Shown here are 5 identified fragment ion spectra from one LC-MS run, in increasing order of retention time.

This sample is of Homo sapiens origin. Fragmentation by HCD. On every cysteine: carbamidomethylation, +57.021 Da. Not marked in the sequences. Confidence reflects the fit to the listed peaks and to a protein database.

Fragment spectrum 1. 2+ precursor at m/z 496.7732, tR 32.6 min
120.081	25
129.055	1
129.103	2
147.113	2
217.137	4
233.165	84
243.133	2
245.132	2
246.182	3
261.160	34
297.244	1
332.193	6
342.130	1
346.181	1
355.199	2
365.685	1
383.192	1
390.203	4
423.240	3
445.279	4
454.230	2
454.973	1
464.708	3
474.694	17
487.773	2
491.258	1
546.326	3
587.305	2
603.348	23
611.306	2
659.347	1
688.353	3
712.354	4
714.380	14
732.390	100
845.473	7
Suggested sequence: FIEGTLANK (confident)
Bond coverage: 8 of 8; Protein match: Recoverin (RCVRN, P35243); Protein's organism: Homo sapiens
Assignments:
y1: 147.113
y3: 332.193
y4: 445.279
y5: 546.326
y6: 603.348
y8: 845.473
y8 2+: 423.240
b2: 261.160
b3: 390.203
b7: 732.390
y1-H2O: 129.103
b7-H2O: 714.380
a2: 233.165
prec-H2O 2+: 487.773
internal IE: 243.133
imm(F): 120.081

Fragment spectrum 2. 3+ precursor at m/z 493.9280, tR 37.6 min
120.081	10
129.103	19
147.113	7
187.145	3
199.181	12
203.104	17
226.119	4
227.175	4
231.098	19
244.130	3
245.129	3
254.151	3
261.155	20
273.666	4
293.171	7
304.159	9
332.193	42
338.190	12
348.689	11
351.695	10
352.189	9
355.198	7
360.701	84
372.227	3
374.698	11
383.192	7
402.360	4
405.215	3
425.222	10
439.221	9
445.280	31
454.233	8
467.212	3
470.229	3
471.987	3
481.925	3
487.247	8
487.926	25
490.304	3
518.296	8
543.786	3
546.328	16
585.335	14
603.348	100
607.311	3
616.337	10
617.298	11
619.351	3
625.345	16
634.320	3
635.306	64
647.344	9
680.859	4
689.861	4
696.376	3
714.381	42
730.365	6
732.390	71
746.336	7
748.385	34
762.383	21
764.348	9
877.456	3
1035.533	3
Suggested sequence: TEKEFIEGTLANK (confident)
Bond coverage: 10 of 12; Protein match: Recoverin (RCVRN, P35243); Protein's organism: Homo sapiens
Assignments:
y1: 147.113
y2: 261.155
y3: 332.193
y4: 445.280
y5: 546.328
y5 2+: 273.666
y6: 603.348
y7: 732.390
y11 2+: 625.345
y12 2+: 689.861
b2: 231.098
b5: 635.306
b6: 748.385
b6 2+: 374.698
b7 2+: 439.221
y1-H2O: 129.103
y2-NH3: 244.130
y6-H2O: 585.335
y6-H2O 2+: 293.171
y7-H2O: 714.381
y11-H2O 2+: 616.337
y12-H2O 2+: 680.859
b4-H2O: 470.229
b5-H2O: 617.298
a2: 203.104
a5: 607.311
prec-H2O 3+: 487.926
internal KEF: 405.215
internal KEFI: 518.296
imm(F): 120.081

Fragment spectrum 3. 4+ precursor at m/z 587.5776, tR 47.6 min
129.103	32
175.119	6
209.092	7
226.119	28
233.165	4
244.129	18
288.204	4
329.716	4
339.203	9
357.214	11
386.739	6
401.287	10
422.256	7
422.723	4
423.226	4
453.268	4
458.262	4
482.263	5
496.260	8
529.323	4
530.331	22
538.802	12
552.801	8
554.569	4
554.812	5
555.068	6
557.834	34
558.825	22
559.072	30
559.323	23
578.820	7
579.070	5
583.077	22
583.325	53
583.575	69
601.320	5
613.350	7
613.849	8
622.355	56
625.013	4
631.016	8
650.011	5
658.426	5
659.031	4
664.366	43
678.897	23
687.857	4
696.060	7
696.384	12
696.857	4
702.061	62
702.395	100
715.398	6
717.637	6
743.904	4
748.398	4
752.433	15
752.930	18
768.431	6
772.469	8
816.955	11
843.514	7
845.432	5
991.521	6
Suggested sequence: DKLTEKEFIEGTLANKEILR (confident)
Bond coverage: 17 of 19; Protein match: Recoverin (RCVRN, P35243); Protein's organism: Homo sapiens
Assignments:
y1: 175.119
y2: 288.204
y3: 401.287
y4: 530.331
y5: 658.426
y5 2+: 329.716
y6: 772.469
y6 2+: 386.739
y7: 843.514
y7 2+: 422.256
y9 2+: 529.323
y10 2+: 557.834
y11 2+: 622.355
y12 2+: 678.897
y13 2+: 752.433
y14 2+: 816.955
y17 3+: 664.366
y18 3+: 702.061
y19 4+: 558.825
b2: 244.129
b3: 357.214
b4: 458.262
b6: 715.398
b7 2+: 422.723
b8: 991.521
b8 2+: 496.260
b9 2+: 552.801
b15 2+: 845.432
y11-H2O 2+: 613.350
b2-H2O: 226.119
b3-H2O: 339.203
prec-H2O 4+: 583.077
prec-NH3 4+: 583.325
b7 2+ isotope: 423.226
y19 4+ isotope: 559.072
y19 4+ 2nd isotope: 559.323
prec-NH3 4+ isotope: 583.575
y11-H2O 2+ isotope: 613.849
y18 3+ isotope: 702.395
y13 2+ isotope: 752.930

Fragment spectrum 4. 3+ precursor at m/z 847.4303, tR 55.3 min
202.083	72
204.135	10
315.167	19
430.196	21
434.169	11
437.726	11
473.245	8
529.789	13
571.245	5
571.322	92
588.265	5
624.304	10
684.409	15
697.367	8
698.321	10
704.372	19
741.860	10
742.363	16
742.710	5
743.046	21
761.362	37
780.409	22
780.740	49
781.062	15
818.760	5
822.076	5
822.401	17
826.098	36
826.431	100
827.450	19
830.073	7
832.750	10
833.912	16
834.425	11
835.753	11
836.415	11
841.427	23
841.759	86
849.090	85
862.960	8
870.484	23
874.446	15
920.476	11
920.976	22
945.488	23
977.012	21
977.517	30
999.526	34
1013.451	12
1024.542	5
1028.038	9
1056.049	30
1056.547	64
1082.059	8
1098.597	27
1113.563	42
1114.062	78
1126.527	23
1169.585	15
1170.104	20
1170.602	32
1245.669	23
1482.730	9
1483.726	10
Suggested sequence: SNLDGTLDFKEYVIALHM[Oxidation]TTAGK (confident)
Bond coverage: 12 of 22; Protein match: Recoverin (RCVRN, P35243); Protein's organism: Homo sapiens
Assignments:
y2: 204.135
y6: 624.304
y7: 761.362
y8: 874.446
y8 2+: 437.726
y9: 945.488
y9 2+: 473.245
y10 2+: 529.789
y15 2+: 862.960
y16 2+: 920.476
y17 2+: 977.012
y19 2+: 1056.049
y20 2+: 1113.563
y20 3+: 742.710
y21 2+: 1170.104
b2: 202.083
b3: 315.167
b4: 430.196
b6: 588.265
b13: 1482.730
b13 2+: 741.860
b15 2+: 833.912
y7-CH4SO: 697.367
y14-H2O 2+: 780.409
b6-NH3: 571.245
prec-CH4SO 3+: 826.098
prec-H2O 3+: 841.427
prec-NH3 3+: 841.759
b13 2+ isotope: 742.363
prec-CH4SO 3+ isotope: 826.431
y16 2+ isotope: 920.976
y17 2+ isotope: 977.517
y19 2+ isotope: 1056.547
y20 2+ isotope: 1114.062
y21 2+ isotope: 1170.602
b13 isotope: 1483.726

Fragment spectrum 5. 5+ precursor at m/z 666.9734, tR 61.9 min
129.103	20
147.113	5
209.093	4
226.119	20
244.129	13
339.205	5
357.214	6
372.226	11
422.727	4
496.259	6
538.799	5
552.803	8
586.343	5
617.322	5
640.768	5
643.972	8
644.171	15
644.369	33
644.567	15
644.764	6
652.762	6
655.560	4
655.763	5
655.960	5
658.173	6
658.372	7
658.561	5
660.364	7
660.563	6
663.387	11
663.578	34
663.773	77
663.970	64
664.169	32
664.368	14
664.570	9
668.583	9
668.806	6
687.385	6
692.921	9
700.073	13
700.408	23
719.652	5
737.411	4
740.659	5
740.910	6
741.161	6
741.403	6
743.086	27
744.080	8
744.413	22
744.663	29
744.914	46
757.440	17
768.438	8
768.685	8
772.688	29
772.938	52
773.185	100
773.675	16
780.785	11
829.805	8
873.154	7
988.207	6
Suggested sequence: DKLTEKEFIEGTLANKEILRLIQFEPQK (probable)
Bond coverage: 11 of 27; Protein match: Recoverin (RCVRN, P35243); Protein's organism: Homo sapiens
Assignments:
y1: 147.113
y3: 372.226
y11 2+: 692.921
y12 2+: 757.440
y18 3+: 700.073
y19 3+: 743.086
y20 3+: 780.785
y21 3+: 829.805
y27 5+: 643.972
b2: 244.129
b3: 357.214
b7 2+: 422.727
b8 2+: 496.259
b9 2+: 552.803
b10 2+: 617.322
y1-H2O: 129.103
b2-H2O: 226.119
b3-H2O: 339.205
y27 5+ isotope: 644.171
y27 5+ 2nd isotope: 644.369
y27 5+ 3rd isotope: 644.567
y18 3+ isotope: 700.408